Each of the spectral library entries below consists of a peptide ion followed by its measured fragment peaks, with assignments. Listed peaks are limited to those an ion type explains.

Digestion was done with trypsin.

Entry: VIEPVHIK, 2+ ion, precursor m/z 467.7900
102.06 12 imm E
110.07 36 imm H
129.10 100 y1-H2O
147.11 30 y1
185.16 81 a2
260.20 9 y2
334.19 12 internal-PVH
397.26 17 y3
593.37 48 y5
704.41 48 y6-H2O
722.42 32 y6
835.51 12 y7
Conf.: confident, 99%

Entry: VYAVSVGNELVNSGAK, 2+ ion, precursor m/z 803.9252
129.10 98 y1-H2O
136.08 35 imm Y
147.11 15 y1
263.14 74 b2
334.18 82 b3
362.20 11 y4
476.25 32 y5
502.27 15 b5-H2O
575.31 21 y6
688.40 17 y7
817.45 11 y8
931.48 18 y9
988.51 100 y10
1087.57 32 y11
1157.59 13 y12-NH3
1273.67 23 y13
Conf.: confident, 99%

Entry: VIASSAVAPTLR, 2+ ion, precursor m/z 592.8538
175.12 12 y1
242.15 7 internal-AVA
469.28 6 y4-NH3
486.30 16 y4
540.31 3 y5-NH3
557.34 25 y5
656.41 29 y6
727.45 21 y7
814.48 29 y8
901.51 43 y9
954.54 6 y10-H2O
972.55 100 y10
Conf.: confident, 99%